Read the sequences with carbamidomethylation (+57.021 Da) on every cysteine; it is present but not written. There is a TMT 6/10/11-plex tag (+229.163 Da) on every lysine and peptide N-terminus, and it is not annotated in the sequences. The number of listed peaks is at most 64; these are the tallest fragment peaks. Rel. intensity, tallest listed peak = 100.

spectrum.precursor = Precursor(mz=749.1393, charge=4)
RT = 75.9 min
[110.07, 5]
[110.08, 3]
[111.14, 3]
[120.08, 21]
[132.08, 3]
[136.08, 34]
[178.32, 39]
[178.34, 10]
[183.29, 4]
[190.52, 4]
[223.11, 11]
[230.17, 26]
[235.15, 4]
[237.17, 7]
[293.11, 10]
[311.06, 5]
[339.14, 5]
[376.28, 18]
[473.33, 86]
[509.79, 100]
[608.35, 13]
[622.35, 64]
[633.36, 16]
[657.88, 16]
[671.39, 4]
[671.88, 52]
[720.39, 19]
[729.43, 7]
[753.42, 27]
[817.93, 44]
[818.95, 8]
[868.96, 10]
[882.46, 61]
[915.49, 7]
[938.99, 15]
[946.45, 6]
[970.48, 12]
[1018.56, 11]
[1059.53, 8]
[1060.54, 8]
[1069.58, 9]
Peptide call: MQKGDPQVYEELFSYSCPK
Estimated probability: 0.99
Formula: C126[13C]12H212N27[15N]3O39S2; Mass error: -0.1 ppm; Explained intensity: 76%; Backbone bonds with an ion: 12 of 18; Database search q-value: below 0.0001; Measured neutral mass: 2992.528 Da
Interpreted peaks: {"y1": 376.28, "y2": 473.33, "y2++": 237.17, "y3": 633.36, "y4": 720.39, "y6": 970.48, "b5": 1018.56, "b5++": 509.79, "b7++": 622.35, "b8++": 671.88, "b9++": 753.42, "b10++": 817.93, "b11++": 882.46, "b12++": 938.99, "int(YE)": 293.11, "imm. F": 120.08, "imm. Y": 136.08, "intact tag": 230.17}

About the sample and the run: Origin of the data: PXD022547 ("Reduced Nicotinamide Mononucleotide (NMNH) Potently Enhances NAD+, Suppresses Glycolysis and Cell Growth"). This sample is of Homo sapiens origin. Enzymatic digestion was performed using trypsin. Spectra from Orbitrap Fusion Lumos, fragmentation method HCD.